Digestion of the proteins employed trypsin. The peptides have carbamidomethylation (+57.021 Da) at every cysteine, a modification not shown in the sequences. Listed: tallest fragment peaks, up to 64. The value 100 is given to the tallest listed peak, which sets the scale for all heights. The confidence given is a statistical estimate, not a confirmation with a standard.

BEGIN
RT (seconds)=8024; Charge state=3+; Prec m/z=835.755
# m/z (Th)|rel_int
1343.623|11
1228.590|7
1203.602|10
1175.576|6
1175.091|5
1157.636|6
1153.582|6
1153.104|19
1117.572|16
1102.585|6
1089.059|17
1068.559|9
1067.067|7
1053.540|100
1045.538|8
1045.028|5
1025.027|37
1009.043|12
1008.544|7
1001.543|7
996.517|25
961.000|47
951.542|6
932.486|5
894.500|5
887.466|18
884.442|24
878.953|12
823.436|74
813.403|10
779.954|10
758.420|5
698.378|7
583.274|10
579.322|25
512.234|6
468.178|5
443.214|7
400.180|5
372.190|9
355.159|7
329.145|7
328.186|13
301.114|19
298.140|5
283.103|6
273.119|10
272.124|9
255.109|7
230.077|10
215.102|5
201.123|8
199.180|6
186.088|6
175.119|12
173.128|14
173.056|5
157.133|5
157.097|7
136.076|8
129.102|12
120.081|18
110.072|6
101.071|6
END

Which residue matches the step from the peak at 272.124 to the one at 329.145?
Difference 57.021, in line with glycine (G) (residue mass 57.021).

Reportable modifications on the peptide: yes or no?
Modifications to report: none.

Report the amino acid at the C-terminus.
Arginine, written R.

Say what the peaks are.
  101.071 Imm-Q
  120.081 Imm-F
  129.102 a2
  136.076 Imm-Y
  157.097 b2
  173.056 GD internal
  173.128 SL-28 internal
  175.119 y1
  186.088 GAG internal
  201.123 SL internal
  230.077 GDG internal
  272.124 b3
  301.114 GDGA internal
  329.145 b4
  372.190 a5
  400.180 b5
  579.322 y9^2+
  823.436 y13^2+
  878.953 y14-17^2+
  887.466 y14^2+
  961.000 y15^2+
  996.517 y16^2+
  1025.027 y17^2+
  1045.028 y18-17^2+
  1045.538 y18-17^2+ isotope
  1053.540 y18^2+
  1089.059 y19^2+
  1117.572 y20^2+
  1157.636 y9
  1175.091 y21^2+
  1203.602 y22^2+

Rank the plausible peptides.
VGDGAGGAFQPYLDSLRQELQQR, probability 99%

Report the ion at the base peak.
The peak at m/z 1053.540 is y18^2+: the last 18 residues (GGAFQPYLDSLRQELQQR), charge 2+.